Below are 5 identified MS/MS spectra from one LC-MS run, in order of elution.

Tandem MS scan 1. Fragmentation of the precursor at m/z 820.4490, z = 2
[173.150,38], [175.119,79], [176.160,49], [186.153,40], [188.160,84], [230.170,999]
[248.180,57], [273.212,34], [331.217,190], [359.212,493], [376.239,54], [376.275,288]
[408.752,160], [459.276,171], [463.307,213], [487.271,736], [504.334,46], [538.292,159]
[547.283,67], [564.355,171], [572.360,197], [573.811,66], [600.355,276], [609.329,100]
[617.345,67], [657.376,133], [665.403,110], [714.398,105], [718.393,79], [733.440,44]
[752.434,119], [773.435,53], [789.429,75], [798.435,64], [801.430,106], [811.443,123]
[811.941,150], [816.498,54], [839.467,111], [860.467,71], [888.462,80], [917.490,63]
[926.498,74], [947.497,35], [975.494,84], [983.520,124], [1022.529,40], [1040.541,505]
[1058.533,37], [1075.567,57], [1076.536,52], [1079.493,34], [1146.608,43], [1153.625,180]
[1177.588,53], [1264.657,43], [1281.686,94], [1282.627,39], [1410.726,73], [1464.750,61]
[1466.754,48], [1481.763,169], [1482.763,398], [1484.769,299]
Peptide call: [TMT6plex]-EQIGGSSSTTSK[TMT6plex]
P(correct): 99%
Modifications: a TMT 6/10/11-plex tag on the N-terminus and a TMT 6/10/11-plex tag on K12
Matched intensity: 70%
Protein match: CIN85 and CD2AP related, isoform J (cindr, A0A0B4KI34)
Order not shown by the fragments: none
Peaks accounted for: 230.170 cleaved tag, 331.217 a1, 359.212 b1, 376.275 y1, 459.276 a2, 463.307 y2, 487.271 b2, 564.355 y3, 572.360 a3, 600.355 b3, 657.376 b4, 665.403 y4, 714.398 b5, 752.434 y5, 773.435 a6, 801.430 b6, 811.443 precursor-H2O^2, 811.941 precursor-NH3^2, 839.467 y6, 860.467 a7, 888.462 b7, 926.498 y7, 947.497 a8, 975.494 b8, 983.520 y8, 1022.529 y9-H2O, 1040.541 y9, 1058.533 b9-H2O, 1076.536 b9, 1153.625 y10, 1177.588 b10, 1264.657 y11-NH3, 1281.686 y11

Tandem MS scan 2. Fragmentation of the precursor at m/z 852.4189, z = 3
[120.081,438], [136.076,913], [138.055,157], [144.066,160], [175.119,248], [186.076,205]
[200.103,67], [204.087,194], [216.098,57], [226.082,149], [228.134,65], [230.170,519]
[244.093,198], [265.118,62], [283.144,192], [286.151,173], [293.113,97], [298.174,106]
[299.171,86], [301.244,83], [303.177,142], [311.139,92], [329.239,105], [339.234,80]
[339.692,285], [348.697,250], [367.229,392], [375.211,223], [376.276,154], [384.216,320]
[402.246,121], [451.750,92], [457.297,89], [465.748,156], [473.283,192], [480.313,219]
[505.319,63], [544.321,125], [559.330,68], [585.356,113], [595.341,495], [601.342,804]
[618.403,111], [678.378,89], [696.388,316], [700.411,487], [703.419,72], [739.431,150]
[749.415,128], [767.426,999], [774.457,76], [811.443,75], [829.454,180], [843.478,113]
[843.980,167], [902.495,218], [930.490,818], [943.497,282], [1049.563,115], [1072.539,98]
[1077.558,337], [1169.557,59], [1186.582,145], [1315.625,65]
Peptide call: [TMT6plex]-HIDTAYFYENENEVGAAVQR
P(correct): 99%
Modifications: a TMT 6/10/11-plex tag on the N-terminus
Matched intensity: 85%
Order not shown by the fragments: none
Peaks accounted for: 120.081 imm(F), 136.076 imm(Y), 175.119 y1, 200.103 int. GAA, 216.098 int. EN-CO, 226.082 int. EN-H2O, 228.134 int. VQ, 230.170 cleaved tag, 244.093 int. EN, 265.118 int. YE-CO, 283.144 int. YF-CO, 286.151 y2-NH3, 293.113 int. YE, 298.174 b3^2, 299.171 int. AVQ, 303.177 y2, 311.139 int. YF, 339.234 a1, 339.692 b4-H2O^2, 348.697 b4^2, 367.229 b1, 375.211 b5-H2O^2, 384.216 b5^2, 402.246 y3, 465.748 b6^2, 473.283 y4, 480.313 b2, 544.321 y5, 595.341 b3, 601.342 y6, 678.378 b4-H2O, 696.388 b4, 700.411 y7, 739.431 a5, 749.415 b5-H2O, 767.426 b5, 811.443 y8-H2O, 829.454 y8, 902.495 a6, 930.490 b6, 943.497 y9, 1049.563 a7, 1072.539 y10, 1077.558 b7, 1169.557 y11-NH3, 1186.582 y11, 1315.625 y12

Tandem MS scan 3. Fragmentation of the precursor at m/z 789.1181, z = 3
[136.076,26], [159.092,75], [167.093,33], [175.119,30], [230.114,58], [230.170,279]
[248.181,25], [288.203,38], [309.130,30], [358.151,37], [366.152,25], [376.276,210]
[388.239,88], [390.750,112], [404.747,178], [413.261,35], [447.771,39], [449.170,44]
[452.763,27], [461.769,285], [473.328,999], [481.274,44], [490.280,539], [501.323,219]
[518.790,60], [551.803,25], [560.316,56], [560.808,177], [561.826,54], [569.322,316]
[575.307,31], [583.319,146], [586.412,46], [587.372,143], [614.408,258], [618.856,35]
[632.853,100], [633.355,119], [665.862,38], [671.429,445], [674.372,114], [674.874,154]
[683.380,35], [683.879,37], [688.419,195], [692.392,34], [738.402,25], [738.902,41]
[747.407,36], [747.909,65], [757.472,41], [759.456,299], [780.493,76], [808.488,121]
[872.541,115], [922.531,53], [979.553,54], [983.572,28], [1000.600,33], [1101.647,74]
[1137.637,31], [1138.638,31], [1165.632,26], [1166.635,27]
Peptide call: [TMT6plex]-GTLIGHNGWVTQIATNPK[TMT6plex]
P(correct): 99%
Modifications: a TMT 6/10/11-plex tag on the N-terminus and a TMT 6/10/11-plex tag on K18
Matched intensity: 82%
Protein match: Small ribosomal subunit protein RACK1 (Rack1, O18640)
Order not shown by the fragments: G1-T2
Peaks accounted for: 159.092 imm(W), 230.114 int. TQ, 230.170 cleaved tag, 309.130 int. GHN, 358.151 int. NGW, 366.152 int. GHNG, 376.276 y1, 388.239 b2, 404.747 b6^2, 452.763 b7-H2O^2, 461.769 b7^2, 473.328 y2, 481.274 b8-H2O^2, 490.280 b8^2, 501.323 b3, 583.319 b9^2, 586.412 a4, 587.372 y3, 614.408 b4, 632.853 b10^2, 633.355 b10^2 M+1, 671.429 b5, 674.372 b11-H2O^2, 674.874 b11-H2O^2 M+1, 683.380 b11^2, 683.879 b11^2 M+1, 688.419 y4, 738.402 b12-H2O^2, 738.902 b12-H2O^2 M+1, 747.407 b12^2, 759.456 y5, 780.493 a6, 808.488 b6, 872.541 y6, 922.531 b7, 979.553 b8, 983.572 y7-NH3, 1000.600 y7, 1101.647 y8, 1137.637 a9, 1138.638 a9 M+1, 1165.632 b9, 1166.635 b9 M+1

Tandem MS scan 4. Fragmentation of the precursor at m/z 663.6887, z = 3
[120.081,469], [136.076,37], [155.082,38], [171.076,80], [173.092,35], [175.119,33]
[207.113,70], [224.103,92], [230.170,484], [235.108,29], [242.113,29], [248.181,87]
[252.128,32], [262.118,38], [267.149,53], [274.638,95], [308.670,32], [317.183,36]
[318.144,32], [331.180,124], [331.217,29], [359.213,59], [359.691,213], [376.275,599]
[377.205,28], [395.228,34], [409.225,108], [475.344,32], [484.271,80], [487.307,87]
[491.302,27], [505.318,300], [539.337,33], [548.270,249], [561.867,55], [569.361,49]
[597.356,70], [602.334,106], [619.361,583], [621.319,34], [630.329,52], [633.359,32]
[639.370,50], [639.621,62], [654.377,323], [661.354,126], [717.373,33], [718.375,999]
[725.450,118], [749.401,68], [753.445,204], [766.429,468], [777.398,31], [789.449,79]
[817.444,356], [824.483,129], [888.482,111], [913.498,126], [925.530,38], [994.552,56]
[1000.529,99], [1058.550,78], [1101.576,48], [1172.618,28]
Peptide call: [TMT6plex]-M[Oxidation]GNLGVATSFFNEK[TMT6plex]
P(correct): 99%
Modifications: a TMT 6/10/11-plex tag on the N-terminus, oxidation on M1 and a TMT 6/10/11-plex tag on K14
Matched intensity: 78%
Order not shown by the fragments: G2-N3
Peaks accounted for: 120.081 imm(F), 155.082 int. AT-H2O, 173.092 int. AT, 207.113 int. SF-CO, 230.170 cleaved tag, 235.108 int. SF, 262.118 int. FN, 376.275 y1, 377.205 b1, 484.271 b3-CH4SO, 487.307 y2-H2O, 505.318 y2, 548.270 b3, 597.356 b4-CH4SO, 602.334 y3-NH3, 619.361 y3, 633.359 a4, 654.377 b5-CH4SO, 661.354 b4, 718.375 b5, 749.401 y4-NH3, 753.445 b6-CH4SO, 766.429 y4, 789.449 a6, 817.444 b6, 824.483 b7-CH4SO, 888.482 b7, 913.498 y5, 925.530 b8-CH4SO, 1000.529 y6, 1058.550 b9-H2O, 1101.576 y7, 1172.618 y8

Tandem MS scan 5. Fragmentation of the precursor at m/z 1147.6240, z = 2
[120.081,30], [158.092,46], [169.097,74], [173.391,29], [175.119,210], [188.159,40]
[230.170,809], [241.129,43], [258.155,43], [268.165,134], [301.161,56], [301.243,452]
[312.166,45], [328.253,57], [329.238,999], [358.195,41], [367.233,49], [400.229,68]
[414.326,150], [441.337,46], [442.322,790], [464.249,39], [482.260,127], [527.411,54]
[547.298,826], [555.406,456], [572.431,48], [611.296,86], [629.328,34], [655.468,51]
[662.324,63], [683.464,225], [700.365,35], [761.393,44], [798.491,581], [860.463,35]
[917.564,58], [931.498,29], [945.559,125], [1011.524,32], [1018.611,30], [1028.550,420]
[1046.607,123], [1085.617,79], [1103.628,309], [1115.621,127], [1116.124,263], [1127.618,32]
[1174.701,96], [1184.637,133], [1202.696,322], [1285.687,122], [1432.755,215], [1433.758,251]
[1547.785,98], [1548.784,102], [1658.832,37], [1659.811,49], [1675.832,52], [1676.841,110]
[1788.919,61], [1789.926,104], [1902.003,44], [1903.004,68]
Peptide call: [TMT6plex]-VILQDFTGVPAVVDFAAM[Oxidation]R
P(correct): 99%
Modifications: a TMT 6/10/11-plex tag on the N-terminus and oxidation on M18
Matched intensity: 93%
Order not shown by the fragments: P10-D14, F15-M18
Peaks accounted for: 120.081 imm(F), 158.092 y1-NH3, 169.097 int. PA, 175.119 y1, 230.170 cleaved tag, 258.155 y2-CH4SO, 268.165 int. VPA, 301.243 a1, 329.238 b1, 367.233 int. VPAV, 400.229 y4-CH4SO, 414.326 a2, 442.322 b2, 482.260 int. PAVVD, 527.411 a3, 547.298 y5-CH4SO, 555.406 b3, 611.296 y5, 629.328 int. PAVVDF, 655.468 a4, 662.324 y6-CH4SO, 683.464 b4, 761.393 y7-CH4SO, 798.491 b5, 860.463 y8-CH4SO, 917.564 a6, 931.498 y9-CH4SO, 945.559 b6, 1018.611 a7, 1028.550 y10-CH4SO, 1046.607 b7, 1085.617 b8-H2O, 1103.628 b8, 1115.621 precursor-CH4SO^2, 1116.124 precursor-CH4SO^2 M+1, 1127.618 y11-CH4SO, 1174.701 a9, 1184.637 y12-CH4SO, 1202.696 b9, 1285.687 y13-CH4SO, 1432.755 y14-CH4SO, 1433.758 y14-CH4SO M+1, 1547.785 y15-CH4SO, 1548.784 y15-CH4SO M+1, 1675.832 y16-CH4SO, 1788.919 y17-CH4SO, 1789.926 y17-CH4SO M+1, 1902.003 y18-CH4SO, 1903.004 y18-CH4SO M+1

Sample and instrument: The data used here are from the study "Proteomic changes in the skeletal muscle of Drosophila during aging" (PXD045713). The specimen is from Drosophila melanogaster. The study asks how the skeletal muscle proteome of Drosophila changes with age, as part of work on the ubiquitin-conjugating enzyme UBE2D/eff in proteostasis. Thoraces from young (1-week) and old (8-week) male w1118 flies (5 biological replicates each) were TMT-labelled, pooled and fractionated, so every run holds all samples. The digesting enzyme was trypsin. Fragmentation by HCD; spectra measured on Orbitrap Fusion.